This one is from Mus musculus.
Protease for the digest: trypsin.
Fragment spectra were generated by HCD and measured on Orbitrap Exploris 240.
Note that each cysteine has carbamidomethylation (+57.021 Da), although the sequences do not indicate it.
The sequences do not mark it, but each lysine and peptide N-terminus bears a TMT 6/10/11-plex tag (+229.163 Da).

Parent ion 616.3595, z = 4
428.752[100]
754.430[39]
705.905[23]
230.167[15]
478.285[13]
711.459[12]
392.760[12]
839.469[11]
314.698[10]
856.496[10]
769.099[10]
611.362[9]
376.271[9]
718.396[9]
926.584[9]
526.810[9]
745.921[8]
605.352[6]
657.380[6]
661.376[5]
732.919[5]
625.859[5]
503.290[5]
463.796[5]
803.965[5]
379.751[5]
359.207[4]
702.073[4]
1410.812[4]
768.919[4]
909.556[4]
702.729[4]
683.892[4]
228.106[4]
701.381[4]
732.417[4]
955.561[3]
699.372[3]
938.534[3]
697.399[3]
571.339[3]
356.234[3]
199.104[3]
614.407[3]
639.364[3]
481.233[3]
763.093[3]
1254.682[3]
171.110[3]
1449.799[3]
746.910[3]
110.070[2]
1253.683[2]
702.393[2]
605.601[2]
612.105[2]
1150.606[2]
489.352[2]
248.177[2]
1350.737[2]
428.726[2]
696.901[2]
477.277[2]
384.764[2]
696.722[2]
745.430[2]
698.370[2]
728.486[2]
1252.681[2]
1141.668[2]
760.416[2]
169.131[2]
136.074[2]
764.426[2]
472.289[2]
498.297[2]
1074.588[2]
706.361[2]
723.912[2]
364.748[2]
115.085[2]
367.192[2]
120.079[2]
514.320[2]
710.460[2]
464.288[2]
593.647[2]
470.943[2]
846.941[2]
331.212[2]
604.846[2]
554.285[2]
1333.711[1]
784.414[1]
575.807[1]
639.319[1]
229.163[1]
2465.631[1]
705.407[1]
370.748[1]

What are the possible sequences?
ELRIDVPPTANTPTPVRK
Confidence in the match: 99%
Runners-up: none

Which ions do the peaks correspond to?
171.110 is internal PT-CO, 199.104 is internal PT, 230.167 is tag ion, 314.698 is b3^2, 331.212 is a1, 356.234 is y4-NH3^2, 359.207 is b1, 364.748 is y4^2, 367.192 is internal PPTA, 376.271 is y1, 428.752 is b5^2, 463.796 is y6^2, 470.943 is y11^3, 472.289 is b2, 478.285 is b6^2, 481.233 is internal PPTAN, 498.297 is internal LRID, 503.290 is y12^3, 514.320 is y7^2, 526.810 is b7^2, 571.339 is y8^2, 611.362 is b3-NH3, 612.105 is parent-NH3^4, 614.407 is y3-NH3, 625.859 is b9^2, 657.380 is y10^2, 661.376 is b10^2, 696.901 is y11-H2O^2, 697.399 is y11-NH3^2, 702.073 is y17^3, 705.905 is y11^2, 711.459 is y4-NH3, 718.396 is b11^2, 728.486 is y4, 745.430 is y12-H2O^2, 745.921 is y12-NH3^2, 754.430 is y12^2, 768.919 is b12^2, 803.965 is y13^2, 839.469 is b5-NH3, 856.496 is b5, 909.556 is y6-NH3, 926.584 is y6, 938.534 is b6-NH3, 955.561 is b6, 1141.668 is y8, 1410.812 is y11

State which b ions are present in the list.
b1, b2, b3, b5, b6, b7, b9, b10, b11 and b12.

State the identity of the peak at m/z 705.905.
m/z 705.905 represents y11^2, namely the last 11 residues (PTANTPTPVRK), charge 2+.